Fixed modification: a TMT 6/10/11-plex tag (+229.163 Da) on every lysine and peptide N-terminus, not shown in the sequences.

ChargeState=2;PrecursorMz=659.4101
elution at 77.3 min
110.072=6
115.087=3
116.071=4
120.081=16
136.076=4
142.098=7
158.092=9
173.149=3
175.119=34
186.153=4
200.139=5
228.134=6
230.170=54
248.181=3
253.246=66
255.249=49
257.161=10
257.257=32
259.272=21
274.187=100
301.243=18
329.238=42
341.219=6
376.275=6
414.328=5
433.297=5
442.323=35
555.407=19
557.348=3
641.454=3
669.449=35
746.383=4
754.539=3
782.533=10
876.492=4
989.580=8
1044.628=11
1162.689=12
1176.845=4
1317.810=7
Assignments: 175.119 = y1 +R | 274.187 = y2 +V | 876.492 = y7 | 989.580 = y8 +I | 329.238 = b1 +V | 442.323 = b2 +I | 555.407 = b3 +I | 669.449 = b4 +N | 782.533 = b5 +I | 1044.628 = b7 +FD | 158.092 = y1-17 | 257.161 = y2-17 | 746.383 = y6-17 | 301.243 = a1 | 414.328 = a2 | 641.454 = a4 | 754.539 = a5 | 1317.810 = prec | 200.139 = internal IN-28 | 228.134 = internal IN | 341.219 = internal IIN | 120.081 = F immonium | 230.170 = intact tag
Potential peptides:
- VIINIFDVR	0.99
Calculated monoisotopic mass: 1316.8019 Da
Mass error: +2.8 ppm
Neutral mass: 1316.806 Da
Order not fixed by the main ion series: F6-D7

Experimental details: Sample: Lathyrus oleraceus subsp. oleraceus. Recorded for this sample: material: seed protein isolate. Enzymatic digestion was performed using trypsin. What were the spectra measured on? Q Exactive.